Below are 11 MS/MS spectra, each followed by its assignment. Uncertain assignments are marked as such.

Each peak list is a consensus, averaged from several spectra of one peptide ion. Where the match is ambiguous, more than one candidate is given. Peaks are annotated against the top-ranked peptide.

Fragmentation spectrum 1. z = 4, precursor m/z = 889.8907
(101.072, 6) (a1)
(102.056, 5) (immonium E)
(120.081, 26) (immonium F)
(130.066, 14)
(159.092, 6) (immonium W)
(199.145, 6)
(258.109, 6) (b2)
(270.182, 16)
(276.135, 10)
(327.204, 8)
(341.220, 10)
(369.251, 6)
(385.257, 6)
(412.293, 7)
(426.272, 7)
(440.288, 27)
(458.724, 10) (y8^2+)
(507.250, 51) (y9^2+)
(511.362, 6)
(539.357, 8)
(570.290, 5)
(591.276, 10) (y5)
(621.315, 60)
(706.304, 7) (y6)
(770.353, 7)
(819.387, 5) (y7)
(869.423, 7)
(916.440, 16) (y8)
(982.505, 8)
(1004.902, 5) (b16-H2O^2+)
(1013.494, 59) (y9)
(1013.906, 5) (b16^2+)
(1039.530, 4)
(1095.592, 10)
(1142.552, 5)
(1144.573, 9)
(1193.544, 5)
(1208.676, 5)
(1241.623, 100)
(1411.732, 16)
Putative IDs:
1. QEWQDENTLHEWDEGEFQLEPPLDTEEGR (prob. 90%)
Mods: none; Elemental formula: C154H218N40O58; Matched intensity: 37%; Order taken from the database: Q1-E2, W3-E16, F17-E20, T25-R29

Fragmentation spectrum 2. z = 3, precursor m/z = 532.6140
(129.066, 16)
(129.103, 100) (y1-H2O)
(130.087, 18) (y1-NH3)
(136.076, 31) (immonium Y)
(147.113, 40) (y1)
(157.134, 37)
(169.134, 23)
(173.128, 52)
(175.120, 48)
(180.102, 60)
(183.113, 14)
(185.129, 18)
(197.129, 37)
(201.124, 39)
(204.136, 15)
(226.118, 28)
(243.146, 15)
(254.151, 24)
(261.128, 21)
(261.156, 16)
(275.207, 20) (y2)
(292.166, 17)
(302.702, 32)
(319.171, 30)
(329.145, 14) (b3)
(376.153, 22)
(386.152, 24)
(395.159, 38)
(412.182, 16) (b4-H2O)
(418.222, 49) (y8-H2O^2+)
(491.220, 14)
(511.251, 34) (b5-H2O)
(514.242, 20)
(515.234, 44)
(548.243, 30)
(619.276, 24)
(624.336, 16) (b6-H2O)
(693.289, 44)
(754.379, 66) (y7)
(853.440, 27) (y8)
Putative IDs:
1. QEATVITVGGSDYKK (prob. 90%)
Mods: none; Elemental formula: C69H114N18O25; Matched intensity: 35%; Order taken from the database: Q1-A3, T4-T7, G9-Y13

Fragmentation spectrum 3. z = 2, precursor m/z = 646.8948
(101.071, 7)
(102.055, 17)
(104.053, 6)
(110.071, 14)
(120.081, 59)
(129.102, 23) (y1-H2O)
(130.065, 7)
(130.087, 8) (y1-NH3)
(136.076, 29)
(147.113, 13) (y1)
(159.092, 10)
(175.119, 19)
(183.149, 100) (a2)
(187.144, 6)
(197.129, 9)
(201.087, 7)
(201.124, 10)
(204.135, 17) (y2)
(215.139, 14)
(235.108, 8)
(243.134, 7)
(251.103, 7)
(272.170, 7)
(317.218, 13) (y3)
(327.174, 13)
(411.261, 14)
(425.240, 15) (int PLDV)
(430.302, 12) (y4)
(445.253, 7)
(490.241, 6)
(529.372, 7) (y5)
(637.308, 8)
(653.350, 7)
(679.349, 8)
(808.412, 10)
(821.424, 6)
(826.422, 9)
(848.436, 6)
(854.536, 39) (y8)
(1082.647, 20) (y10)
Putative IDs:
1. PIDLPLDVLLGK (prob. 99%)
Mods: none; Elemental formula: C61H105N13O17; Matched intensity: 44%; Order taken from the database: P1-I2, D3-L4, P5-D7

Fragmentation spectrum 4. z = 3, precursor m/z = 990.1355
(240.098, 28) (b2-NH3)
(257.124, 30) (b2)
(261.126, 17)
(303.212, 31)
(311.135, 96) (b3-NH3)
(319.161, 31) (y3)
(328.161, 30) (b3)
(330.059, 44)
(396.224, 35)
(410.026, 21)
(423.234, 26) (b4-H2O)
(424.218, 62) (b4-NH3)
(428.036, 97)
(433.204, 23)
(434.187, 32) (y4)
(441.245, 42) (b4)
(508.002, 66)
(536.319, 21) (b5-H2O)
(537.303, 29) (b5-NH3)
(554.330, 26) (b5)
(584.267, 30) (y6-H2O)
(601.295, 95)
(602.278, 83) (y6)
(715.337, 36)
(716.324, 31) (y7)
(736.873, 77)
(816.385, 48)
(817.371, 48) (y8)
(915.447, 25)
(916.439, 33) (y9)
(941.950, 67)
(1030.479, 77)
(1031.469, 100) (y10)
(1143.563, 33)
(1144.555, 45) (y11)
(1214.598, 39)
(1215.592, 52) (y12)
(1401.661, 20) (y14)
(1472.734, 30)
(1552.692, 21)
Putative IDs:
1. QQALINGEWLDANNGEAIDVTNPAN(deam)GDK (prob. 50%)
2. QQALINGEWLDANN(deam)GEAIDVTNPANGDK (prob. 20%)
3. QQALINGEWLDANNGEAIDVTN(deam)PANGDK (prob. 10%)
4. QQALIN(deam)GEWLDANNGEAIDVTNPANGDK (prob. 10%)
Same sequence; the site is what is uncertain.

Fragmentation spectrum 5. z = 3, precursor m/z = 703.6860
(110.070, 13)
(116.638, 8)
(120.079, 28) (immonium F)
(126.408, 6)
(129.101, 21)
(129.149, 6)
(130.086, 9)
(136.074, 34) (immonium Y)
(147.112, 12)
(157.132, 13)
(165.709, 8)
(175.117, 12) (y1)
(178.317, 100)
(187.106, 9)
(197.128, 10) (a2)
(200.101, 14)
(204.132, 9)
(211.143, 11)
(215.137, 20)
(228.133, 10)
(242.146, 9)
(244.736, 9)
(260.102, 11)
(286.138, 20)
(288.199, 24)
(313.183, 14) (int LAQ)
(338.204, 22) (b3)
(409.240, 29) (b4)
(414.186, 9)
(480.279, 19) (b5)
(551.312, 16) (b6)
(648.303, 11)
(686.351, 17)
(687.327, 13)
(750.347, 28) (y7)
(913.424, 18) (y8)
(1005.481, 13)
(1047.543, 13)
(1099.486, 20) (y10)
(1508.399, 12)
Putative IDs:
1. Q(pyro)LIAAALAQFGEYGMNATTR (prob. 90%)
Mods: cyclisation to pyroglutamate on Q1; Elemental formula: C93H145N25O29S; Matched intensity: 37%; Order taken from the database: Q1-I3, L7-F10, G11-E12, G14-T19

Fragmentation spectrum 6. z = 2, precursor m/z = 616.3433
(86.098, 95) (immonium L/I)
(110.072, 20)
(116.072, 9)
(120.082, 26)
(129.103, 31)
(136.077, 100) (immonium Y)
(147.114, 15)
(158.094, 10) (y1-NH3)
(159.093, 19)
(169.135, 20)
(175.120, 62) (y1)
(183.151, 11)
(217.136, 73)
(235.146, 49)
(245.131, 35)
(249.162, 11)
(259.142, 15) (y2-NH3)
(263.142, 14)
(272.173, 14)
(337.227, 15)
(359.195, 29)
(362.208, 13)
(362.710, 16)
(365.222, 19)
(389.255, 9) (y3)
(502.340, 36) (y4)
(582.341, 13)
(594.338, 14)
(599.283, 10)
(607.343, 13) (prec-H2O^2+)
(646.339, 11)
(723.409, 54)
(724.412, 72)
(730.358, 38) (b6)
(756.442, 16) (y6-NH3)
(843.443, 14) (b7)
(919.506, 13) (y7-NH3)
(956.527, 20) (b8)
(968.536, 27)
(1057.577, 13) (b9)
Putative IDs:
1. Q(pyro)ALYRDILTR (prob. 90%)
Mods: cyclisation to pyroglutamate on Q1; Elemental formula: C55H90N16O16; Matched intensity: 42%; Order taken from the database: Q1-D6

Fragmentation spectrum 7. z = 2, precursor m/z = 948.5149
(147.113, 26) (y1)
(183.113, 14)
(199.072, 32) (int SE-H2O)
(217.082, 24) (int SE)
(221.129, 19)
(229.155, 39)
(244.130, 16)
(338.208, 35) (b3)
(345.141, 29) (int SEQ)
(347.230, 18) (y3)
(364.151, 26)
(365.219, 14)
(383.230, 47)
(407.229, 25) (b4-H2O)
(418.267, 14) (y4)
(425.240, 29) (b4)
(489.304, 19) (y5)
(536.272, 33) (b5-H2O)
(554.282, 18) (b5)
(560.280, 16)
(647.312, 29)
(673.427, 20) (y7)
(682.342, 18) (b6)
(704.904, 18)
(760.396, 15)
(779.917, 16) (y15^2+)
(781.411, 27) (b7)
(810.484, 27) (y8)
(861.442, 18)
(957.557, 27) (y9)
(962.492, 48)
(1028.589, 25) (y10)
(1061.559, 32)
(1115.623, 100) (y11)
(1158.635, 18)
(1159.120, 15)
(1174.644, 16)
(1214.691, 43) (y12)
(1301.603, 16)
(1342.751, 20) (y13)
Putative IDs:
1. Q(pyro)LLSEQVSAFHALAASLK (prob. 99%)
Mods: cyclisation to pyroglutamate on Q1; Elemental formula: C86H138N22O26; Matched intensity: 60%; Order taken from the database: Q1-L3, A12-L13, S16-L17

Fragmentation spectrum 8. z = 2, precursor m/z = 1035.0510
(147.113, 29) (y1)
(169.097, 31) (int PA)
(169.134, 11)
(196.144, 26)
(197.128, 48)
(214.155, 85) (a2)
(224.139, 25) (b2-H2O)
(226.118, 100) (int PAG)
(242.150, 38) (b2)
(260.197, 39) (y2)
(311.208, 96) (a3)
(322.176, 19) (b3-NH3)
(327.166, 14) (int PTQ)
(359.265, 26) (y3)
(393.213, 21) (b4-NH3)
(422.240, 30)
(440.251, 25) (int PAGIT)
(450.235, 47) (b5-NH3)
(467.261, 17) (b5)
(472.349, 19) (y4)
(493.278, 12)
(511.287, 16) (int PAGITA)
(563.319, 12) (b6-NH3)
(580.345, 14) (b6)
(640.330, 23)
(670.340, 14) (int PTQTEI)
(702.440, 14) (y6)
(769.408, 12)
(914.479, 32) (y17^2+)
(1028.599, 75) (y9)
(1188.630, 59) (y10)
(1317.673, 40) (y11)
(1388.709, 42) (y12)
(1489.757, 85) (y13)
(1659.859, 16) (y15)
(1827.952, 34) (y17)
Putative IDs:
1. QLPAGITAEC(cam)PTQTEIVLK (prob. 99%)
Mods: carbamidomethylation on C10; Elemental formula: C90H153N23O30S; Matched intensity: 87%; Order taken from the database: Q1-L2, P3-A4, P11-Q13, T14-E15

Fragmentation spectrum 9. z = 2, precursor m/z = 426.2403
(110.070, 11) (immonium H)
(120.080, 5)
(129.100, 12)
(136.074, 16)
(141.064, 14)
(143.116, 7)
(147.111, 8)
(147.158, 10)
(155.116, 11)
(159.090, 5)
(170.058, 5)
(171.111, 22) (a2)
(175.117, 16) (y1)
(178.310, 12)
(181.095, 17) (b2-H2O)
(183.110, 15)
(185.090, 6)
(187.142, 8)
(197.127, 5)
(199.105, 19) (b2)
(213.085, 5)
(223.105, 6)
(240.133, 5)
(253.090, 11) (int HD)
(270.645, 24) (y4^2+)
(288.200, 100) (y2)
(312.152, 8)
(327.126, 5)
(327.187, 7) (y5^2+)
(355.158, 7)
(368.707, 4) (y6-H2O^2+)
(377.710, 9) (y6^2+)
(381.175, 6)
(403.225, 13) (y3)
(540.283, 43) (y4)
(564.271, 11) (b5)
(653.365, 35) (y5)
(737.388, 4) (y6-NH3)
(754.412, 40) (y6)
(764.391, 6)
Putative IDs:
1. PTIHDIR (prob. 99%)
Mods: none; Elemental formula: C37H62N12O11; Matched intensity: 68%; Order taken from the database: none

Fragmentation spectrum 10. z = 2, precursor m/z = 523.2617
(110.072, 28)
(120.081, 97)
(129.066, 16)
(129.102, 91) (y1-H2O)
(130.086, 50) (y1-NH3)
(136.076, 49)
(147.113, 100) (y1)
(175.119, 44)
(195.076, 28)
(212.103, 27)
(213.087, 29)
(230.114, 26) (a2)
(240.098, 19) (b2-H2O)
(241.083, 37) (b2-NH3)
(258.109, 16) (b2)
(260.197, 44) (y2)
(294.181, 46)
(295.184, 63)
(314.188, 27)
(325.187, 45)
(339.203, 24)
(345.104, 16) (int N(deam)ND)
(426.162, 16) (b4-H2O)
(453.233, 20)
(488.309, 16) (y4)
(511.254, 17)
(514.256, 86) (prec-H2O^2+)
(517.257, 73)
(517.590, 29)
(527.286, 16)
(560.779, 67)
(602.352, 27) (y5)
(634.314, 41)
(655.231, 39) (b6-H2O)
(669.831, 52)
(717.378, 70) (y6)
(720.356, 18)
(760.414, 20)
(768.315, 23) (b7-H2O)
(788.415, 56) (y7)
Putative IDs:
1. QEAN(deam)NDILK (prob. 85%)
2. QEANN(deam)DILK (prob. 10%)
Same sequence; the site is what is uncertain.
Mods: deamidation on N4; Elemental formula: C43H72N12O18; Matched intensity: 45%; Order taken from the database: Q1-E2, D6-I7

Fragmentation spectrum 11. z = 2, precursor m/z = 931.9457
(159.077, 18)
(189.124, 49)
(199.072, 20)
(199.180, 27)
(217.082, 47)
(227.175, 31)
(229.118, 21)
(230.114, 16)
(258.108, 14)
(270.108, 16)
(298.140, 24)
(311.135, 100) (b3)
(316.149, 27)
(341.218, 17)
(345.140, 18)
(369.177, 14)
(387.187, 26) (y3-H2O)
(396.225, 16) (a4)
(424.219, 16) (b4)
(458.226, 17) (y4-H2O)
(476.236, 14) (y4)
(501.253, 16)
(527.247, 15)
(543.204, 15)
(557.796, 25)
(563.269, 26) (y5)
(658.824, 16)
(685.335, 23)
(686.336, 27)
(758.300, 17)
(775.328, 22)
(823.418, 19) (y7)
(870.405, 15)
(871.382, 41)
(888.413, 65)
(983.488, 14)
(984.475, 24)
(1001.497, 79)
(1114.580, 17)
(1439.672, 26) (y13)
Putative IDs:
1. Q(pyro)AQIN(deam)GLEMAFLSAEEK (prob. 90%)
Mods: cyclisation to pyroglutamate on Q1 and deamidation on N5; Elemental formula: C81H127N19O29S; Matched intensity: 25%; Order taken from the database: Q1-Q3, N5-A10, F11-L12, A14-K17

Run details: Organism: Escherichia coli. Ions fragmented via HCD.